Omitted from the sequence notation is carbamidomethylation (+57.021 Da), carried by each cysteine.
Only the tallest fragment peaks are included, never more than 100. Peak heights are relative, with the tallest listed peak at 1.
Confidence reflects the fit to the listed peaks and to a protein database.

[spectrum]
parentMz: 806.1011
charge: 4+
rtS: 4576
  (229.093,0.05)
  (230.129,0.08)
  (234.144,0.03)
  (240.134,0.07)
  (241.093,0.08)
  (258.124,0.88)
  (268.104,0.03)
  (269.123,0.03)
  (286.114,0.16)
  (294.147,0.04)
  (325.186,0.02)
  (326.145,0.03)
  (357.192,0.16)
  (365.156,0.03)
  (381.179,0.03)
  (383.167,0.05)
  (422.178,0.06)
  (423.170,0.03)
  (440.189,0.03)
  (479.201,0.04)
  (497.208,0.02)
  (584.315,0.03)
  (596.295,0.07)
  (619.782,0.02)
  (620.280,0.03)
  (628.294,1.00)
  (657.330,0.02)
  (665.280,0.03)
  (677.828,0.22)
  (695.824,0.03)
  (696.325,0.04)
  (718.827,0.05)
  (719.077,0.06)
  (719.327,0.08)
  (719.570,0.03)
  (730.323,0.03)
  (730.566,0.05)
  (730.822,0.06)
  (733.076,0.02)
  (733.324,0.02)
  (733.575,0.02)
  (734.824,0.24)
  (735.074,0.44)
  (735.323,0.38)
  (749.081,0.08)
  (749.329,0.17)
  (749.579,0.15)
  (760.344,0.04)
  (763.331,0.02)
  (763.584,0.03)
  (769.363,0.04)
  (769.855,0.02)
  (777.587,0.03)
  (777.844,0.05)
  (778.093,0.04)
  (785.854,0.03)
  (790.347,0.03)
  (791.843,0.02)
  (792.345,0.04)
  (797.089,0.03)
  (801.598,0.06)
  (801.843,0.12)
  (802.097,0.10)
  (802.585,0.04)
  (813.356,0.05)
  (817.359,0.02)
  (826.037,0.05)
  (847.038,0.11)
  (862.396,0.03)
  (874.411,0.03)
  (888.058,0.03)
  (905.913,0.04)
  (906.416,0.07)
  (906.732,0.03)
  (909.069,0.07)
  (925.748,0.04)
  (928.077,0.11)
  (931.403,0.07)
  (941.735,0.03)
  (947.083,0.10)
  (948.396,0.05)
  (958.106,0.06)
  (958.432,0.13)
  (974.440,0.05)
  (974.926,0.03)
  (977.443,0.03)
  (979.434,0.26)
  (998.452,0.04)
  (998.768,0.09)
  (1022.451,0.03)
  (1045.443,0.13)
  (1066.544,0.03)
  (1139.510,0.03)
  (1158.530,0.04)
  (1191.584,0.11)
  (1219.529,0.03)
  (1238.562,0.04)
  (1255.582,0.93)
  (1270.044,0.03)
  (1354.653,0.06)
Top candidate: GGGGGPGGWTCGLCHSWFPERDEYVAHM(+15.99)K
Reliability: near certain
Modified residues: oxidation on M28; Elemental formula: C140H197N41O42S3; Calculated mass: 3220.3702 Da; Precursor error: +1.6 ppm; Share of listed intensity explained: 26%; Protein: Zinc finger protein 687 (ZNF687, Q8N1G0); Measured neutral mass: 3220.375 Da; Residues whose order the peaks leave open: G12-C14, P19-H27, M28-K29
Interpreted peaks: 294.147 -> y2 | 695.824 -> y11(2+) | 769.363 -> y12(2+) | 862.396 -> y13(2+) | 905.913 -> y14(2+) | 974.440 -> y15(2+) | 1139.510 -> y18(2+) | 1219.529 -> y19(2+) | 813.356 -> y19(3+) | 1270.044 -> y20(2+) | 847.038 -> y20(3+) | 909.069 -> y21(3+) | 928.077 -> y22(3+) | 947.083 -> y23(3+) | 979.434 -> y24(3+) | 998.452 -> y25(3+) | 763.331 -> y26(4+) | 777.587 -> y27(4+) | 791.843 -> y28(4+) | 229.093 -> b4 | 286.114 -> b5 | 383.167 -> b6 | 440.189 -> b7 | 497.208 -> b8 | 760.344 -> y12-H2O(2+) | 1045.443 -> y16-H2O(2+) | 268.104 -> b5-H2O | 365.156 -> b6-H2O | 422.178 -> b7-H2O | 479.201 -> b8-H2O | 665.280 -> b9-H2O | 801.598 -> prec-H2O(4+) | 801.843 -> prec-NH3(4+) | 269.123 -> int(GGGP) | 696.325 -> y11(2+) iso1 | 763.584 -> y26(4+) iso1 | 777.844 -> y27(4+) iso1 | 778.093 -> y27(4+) iso2 | 802.097 -> prec-NH3(4+) iso1 | 906.416 -> y14(2+) iso1

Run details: Sample from Homo sapiens. Proteolytic enzyme: trypsin. Frag. method: HCD.